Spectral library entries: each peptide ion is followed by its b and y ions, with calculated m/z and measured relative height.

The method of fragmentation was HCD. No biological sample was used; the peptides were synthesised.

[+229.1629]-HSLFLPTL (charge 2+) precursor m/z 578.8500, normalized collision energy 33
827.498  989 b(5);
714.414  909 b(4);
567.345  300 b(3);
513.303  10 b(7)^2;
462.779  60 b(6)^2;
454.261  90 b(2);
443.286  60 y(4);
414.252  100 b(5)^2;
367.229  80 b(1);
357.710  280 b(4)^2;
330.202  999 y(3);
233.150  200 y(2);
132.102  20 y(1)

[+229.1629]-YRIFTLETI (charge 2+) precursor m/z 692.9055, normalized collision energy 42
1152.661  230 b(7);
1023.619  160 b(6);
910.535  250 b(5);
809.487  90 b(4);
662.419  40 b(3);
627.358  130 b(8)^2;
576.834  999 b(7)^2;
549.335  220 b(2);
512.313  410 b(6)^2;
455.771  579 b(5)^2;
405.247  150 b(4)^2;
393.234  180 b(1);
233.150  609 y(2);
132.102  529 y(1)

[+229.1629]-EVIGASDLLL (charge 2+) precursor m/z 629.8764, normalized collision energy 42
1014.567  60 b(8);
901.483  999 b(7);
786.456  60 b(6);
699.424  180 b(5);
628.387  470 b(4);
571.365  370 b(3);
458.281  380 b(2);
359.213  200 b(1);
245.186  90 y(2);
132.102  30 y(1)

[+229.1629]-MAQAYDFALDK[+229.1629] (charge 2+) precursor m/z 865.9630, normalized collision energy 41
1355.650  20 b(10);
1171.620  20 y(8);
1127.539  50 b(8);
1100.583  40 y(7);
1056.502  100 b(7);
937.519  50 y(6);
909.434  430 b(6);
822.492  130 y(5);
794.407  90 b(5);
675.424  110 y(4);
631.344  270 b(4);
604.387  140 y(3);
560.306  589 b(3);
491.303  230 y(2);
432.248  450 b(2);
376.276  999 y(1);
361.211  569 b(1)

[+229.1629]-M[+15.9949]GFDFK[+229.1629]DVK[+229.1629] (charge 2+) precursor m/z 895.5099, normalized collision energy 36
1413.814  200 y(8);
1356.793  40 y(7);
1315.676  110 b(7);
1209.724  100 y(6);
1200.649  30 b(6);
1094.697  490 y(5);
947.629  120 y(4);
707.411  180 y(8)^2;
696.322  100 b(4);
678.900  40 y(7)^2;
658.341  120 b(7)^2;
605.366  70 y(6)^2;
590.371  170 y(3);
581.295  30 b(3);
547.852  559 y(5)^2;
475.344  999 y(2);
434.227  20 b(2);
377.206  80 b(1);
376.276  410 y(1)

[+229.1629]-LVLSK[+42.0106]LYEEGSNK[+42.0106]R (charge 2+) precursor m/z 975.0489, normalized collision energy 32
1507.775  60 y(12);
1394.691  120 y(11);
1307.659  70 y(10);
1217.734  60 b(8);
1137.553  180 y(9);
1088.692  90 b(7);
1024.469  210 y(8);
925.628  260 b(6);
861.406  90 y(7);
812.544  280 b(5);
732.363  270 y(6);
642.439  220 b(4);
603.321  340 y(5);
555.407  470 b(3);
546.299  50 y(4);
442.323  749 b(2);
345.224  70 y(2);
343.254  999 b(1);
175.119  270 y(1)

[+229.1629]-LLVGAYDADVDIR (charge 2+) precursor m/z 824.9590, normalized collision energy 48
961.556  20 b(7);
688.362  30 y(6);
683.465  60 b(5);
612.428  110 b(4);
555.407  70 b(3);
502.298  50 y(4);
456.338  240 b(2);
403.230  20 y(3);
343.254  490 b(1);
288.203  999 y(2);
175.119  480 y(1)

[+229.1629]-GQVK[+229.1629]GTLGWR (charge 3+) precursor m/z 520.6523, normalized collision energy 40
1199.751  40 b(8);
1145.699  20 y(8);
1046.631  70 y(7);
693.419  320 b(9)^2;
689.373  260 y(6);
637.383  80 y(9)^2;
632.352  50 y(5);
600.379  759 b(8)^2;
573.353  110 y(8)^2;
571.869  330 b(7)^2;
531.304  80 y(4);
523.819  100 y(7)^2;
515.326  729 b(6)^2;
514.319  190 b(3);
464.803  160 b(5)^2;
436.292  200 b(4)^2;
418.220  130 y(3);
415.250  320 b(2);
361.198  70 y(2);
287.192  140 b(1);
175.119  999 y(1)

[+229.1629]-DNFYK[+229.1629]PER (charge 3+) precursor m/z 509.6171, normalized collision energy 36
1068.604  10 y(6);
921.536  30 y(5);
769.372  130 b(4);
758.472  30 y(4);
676.866  609 b(7)^2;
612.345  40 b(6)^2;
606.308  240 b(3);
591.827  579 y(7)^2;
563.818  999 b(5)^2;
534.806  80 y(6)^2;
461.271  80 y(5)^2;
459.240  220 b(2);
401.214  240 y(3);
379.740  60 y(4)^2;
345.197  310 b(1);
304.162  10 y(2);
175.119  829 y(1)

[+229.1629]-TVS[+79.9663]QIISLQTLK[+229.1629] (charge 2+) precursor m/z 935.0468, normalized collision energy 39
1272.809  60 y(9);
1144.750  100 y(8);
1031.666  340 y(7);
918.582  539 y(6);
838.427  50 b(5);
831.550  200 y(5);
718.466  320 y(4);
590.407  480 y(3);
516.337  90 y(7)^2;
489.360  420 y(2);
430.286  420 b(2);
376.276  999 y(1);
331.218  749 b(1)